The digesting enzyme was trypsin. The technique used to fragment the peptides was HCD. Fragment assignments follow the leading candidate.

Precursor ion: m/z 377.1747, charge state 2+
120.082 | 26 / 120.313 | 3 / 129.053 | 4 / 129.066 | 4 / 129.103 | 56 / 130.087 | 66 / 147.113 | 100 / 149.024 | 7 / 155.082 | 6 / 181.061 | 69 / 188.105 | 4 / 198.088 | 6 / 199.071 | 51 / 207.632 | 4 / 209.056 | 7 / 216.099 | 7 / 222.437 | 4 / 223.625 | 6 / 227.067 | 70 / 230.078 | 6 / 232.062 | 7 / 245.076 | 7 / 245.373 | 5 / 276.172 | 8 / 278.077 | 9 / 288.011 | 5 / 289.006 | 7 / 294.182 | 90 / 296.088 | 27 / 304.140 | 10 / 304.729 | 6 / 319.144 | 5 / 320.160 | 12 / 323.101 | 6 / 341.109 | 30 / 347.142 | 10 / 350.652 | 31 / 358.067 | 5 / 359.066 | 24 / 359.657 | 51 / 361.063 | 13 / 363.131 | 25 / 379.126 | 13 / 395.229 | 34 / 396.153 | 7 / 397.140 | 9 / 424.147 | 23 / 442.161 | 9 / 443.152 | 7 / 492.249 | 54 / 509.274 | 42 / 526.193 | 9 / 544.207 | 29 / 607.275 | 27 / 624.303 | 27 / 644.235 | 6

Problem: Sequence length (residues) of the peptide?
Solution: Peptide length = 6 residues.

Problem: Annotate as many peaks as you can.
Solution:
ion	m/z
imm. F	120.082
y1-H2O	129.103
y1-NH3	130.087
y1	147.113
internal NT-CO	188.105
internal NT-H2O	198.088
internal NT	216.099
b2-H2O	227.067
internal DN	230.078
b2	245.076
y2-H2O	276.172
y2	294.182
y5-NH3^2+	304.140
b3-H2O	341.109
y3	395.229
b4-H2O	442.161
y4-NH3	492.249
y4	509.274
y5-NH3	607.275
y5	624.303

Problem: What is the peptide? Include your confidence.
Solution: EDNTFK
Reliability: confident, 99%
Other contenders: -

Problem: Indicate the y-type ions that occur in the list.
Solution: y1, y2, y3, y4 and y5.

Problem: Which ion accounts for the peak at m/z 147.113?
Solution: It is y1 at m/z 147.113: the last residue (K), charge 1+.

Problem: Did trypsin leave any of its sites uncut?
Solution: It has none.

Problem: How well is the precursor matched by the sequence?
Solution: Using the theoretical m/z of 377.1743, one obtains an error of +1.0 ppm.